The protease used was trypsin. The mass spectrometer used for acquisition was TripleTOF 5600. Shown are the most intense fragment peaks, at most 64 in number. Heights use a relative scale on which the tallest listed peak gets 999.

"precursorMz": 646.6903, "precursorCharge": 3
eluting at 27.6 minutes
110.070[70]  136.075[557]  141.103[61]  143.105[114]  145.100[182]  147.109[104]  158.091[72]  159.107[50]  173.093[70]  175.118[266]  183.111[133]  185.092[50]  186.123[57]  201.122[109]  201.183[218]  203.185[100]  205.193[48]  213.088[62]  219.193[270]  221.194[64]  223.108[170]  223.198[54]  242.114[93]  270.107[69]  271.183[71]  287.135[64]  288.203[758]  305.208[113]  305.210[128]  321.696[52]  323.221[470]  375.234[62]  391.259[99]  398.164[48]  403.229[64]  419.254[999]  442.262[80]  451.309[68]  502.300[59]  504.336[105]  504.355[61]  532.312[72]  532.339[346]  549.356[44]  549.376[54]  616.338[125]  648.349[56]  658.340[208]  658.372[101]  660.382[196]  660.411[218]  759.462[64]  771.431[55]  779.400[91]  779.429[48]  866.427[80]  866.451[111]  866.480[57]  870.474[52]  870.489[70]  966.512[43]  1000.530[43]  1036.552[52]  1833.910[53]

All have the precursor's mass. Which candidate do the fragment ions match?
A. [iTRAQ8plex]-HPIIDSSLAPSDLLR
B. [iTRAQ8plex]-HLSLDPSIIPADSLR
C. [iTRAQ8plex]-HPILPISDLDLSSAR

B: [iTRAQ8plex]-HLSLDPSIIPADSLR.

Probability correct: 99%
Fragment ions: 175.118: y1, 288.203: y2, 375.234: y3, 658.340: y6, 771.431: y7, 442.262: b1, 321.696: b3^2, 870.489: b5, 158.091: y1-NH3, 1036.552: b7-H2O, 110.070: imm(H), 305.210: intact tag